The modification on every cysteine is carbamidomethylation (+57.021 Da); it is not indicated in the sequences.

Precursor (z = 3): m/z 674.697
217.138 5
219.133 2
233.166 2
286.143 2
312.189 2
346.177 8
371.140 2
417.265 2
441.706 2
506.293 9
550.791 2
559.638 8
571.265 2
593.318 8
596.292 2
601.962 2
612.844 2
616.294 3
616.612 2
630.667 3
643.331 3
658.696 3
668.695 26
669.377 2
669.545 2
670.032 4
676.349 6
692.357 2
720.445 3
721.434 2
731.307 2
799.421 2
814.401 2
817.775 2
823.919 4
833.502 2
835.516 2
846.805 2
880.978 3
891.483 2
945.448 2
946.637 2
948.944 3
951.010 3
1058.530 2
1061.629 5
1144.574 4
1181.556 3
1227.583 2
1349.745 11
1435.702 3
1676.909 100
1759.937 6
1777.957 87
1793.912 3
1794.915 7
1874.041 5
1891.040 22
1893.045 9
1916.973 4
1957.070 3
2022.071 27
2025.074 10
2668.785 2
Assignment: MLTPAFHYDILK(hib)PYVK, probability 30%; else MLTPAFHYDILKPYVK(hib), probability 5%
Too few site-determining ions to place the modification firmly.
Fragment matches (first sequence):
217.138 5 a2
219.133 2 none
233.166 2 none
286.143 2 none
312.189 2 none
346.177 8 b3
371.140 2 none
417.265 2 y6²⁺
441.706 2 none
506.293 9 y4
550.791 2 none
559.638 8 y13³⁺
571.265 2 none
593.318 8 none
596.292 2 none
601.962 2 none
612.844 2 y9²⁺
616.294 3 none
616.612 2 none
630.667 3 none
643.331 3 b6-H2O
658.696 3 none
668.695 26 prec-H2O³⁺
669.377 2 none
669.545 2 none
670.032 4 none
676.349 6 none
692.357 2 none
720.445 3 none
721.434 2 none
731.307 2 none
799.421 2 none
814.401 2 none
817.775 2 none
823.919 4 none
833.502 2 y6
835.516 2 none
846.805 2 none
880.978 3 y14-NH3²⁺
891.483 2 none
945.448 2 none
946.637 2 none
948.944 3 none
951.010 3 none
1058.530 2 none
1061.629 5 y8
1144.574 4 none
1181.556 3 none
1227.583 2 none
1349.745 11 none
1435.702 3 none
1676.909 100 y13
1759.937 6 y14-H2O
1777.957 87 y14
1793.912 3 none
1794.915 7 none
1874.041 5 y15-NH3
1891.040 22 y15
1893.045 9 none
1916.973 4 none
1957.070 3 none
2022.071 27 prec
2025.074 10 none
2668.785 2 none

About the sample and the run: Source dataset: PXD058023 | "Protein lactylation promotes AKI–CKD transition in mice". The biological source of the sample is Mus musculus. Conditions of this sample: material: kidney. Proteins were subjected to digestion with trypsin. The experiment used timsTOF Pro as its mass spectrometer. Multiply charged fragments may be listed at their singly charged m/z, since the data were charge-deconvoluted.